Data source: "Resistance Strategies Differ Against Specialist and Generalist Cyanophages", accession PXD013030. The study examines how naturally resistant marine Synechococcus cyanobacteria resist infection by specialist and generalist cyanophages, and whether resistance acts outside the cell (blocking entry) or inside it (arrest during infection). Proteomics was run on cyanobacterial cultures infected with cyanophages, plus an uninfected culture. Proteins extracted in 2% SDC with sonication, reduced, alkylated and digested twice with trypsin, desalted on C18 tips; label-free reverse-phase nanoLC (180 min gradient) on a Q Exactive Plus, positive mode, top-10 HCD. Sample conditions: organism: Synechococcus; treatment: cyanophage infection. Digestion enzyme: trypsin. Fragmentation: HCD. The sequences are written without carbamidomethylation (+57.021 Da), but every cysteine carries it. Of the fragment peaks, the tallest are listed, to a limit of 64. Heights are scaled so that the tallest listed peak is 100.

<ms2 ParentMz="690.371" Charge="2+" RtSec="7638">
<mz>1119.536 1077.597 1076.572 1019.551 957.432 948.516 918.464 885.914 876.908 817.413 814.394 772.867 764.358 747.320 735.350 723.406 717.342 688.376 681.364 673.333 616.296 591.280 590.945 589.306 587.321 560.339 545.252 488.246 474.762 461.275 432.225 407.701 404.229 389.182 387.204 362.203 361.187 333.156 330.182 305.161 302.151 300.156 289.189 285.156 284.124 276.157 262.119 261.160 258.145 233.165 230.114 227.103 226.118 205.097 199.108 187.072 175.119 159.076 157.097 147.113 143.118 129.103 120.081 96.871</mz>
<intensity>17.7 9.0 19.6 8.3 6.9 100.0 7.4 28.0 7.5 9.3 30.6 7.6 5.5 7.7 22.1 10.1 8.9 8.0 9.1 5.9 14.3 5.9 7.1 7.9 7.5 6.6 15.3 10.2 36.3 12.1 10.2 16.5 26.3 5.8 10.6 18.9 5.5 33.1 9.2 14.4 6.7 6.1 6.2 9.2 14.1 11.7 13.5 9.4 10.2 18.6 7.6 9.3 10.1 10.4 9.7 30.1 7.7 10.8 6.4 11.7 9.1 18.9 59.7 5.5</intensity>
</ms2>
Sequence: VGFGAPQYVVSQK 0.99
Monoisotopic mass: 1378.7245 Da | Matched intensity: 48% | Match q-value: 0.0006 | Measured neutral mass: 1378.727 Da | Order taken from the database: V1-G2, P6-Q7, S11-Q12
Ion assignments: {"y1": 147.113, "y3": 362.203, "y4": 461.275, "y5": 560.339, "y6": 723.406, "y8": 948.516, "y8^2": 474.762, "y9": 1019.551, "y10": 1076.572, "b2": 157.097, "b4": 361.187, "b5": 432.225, "y2-NH3": 258.145, "a2": 129.103, "a5": 404.229, "precursor-H2O^2": 681.364, "GAP internal": 226.118, "GFG internal": 262.119, "GFGA internal": 333.156, "PQY internal": 389.182, "PQYVV internal": 587.321, "immonium F": 120.081}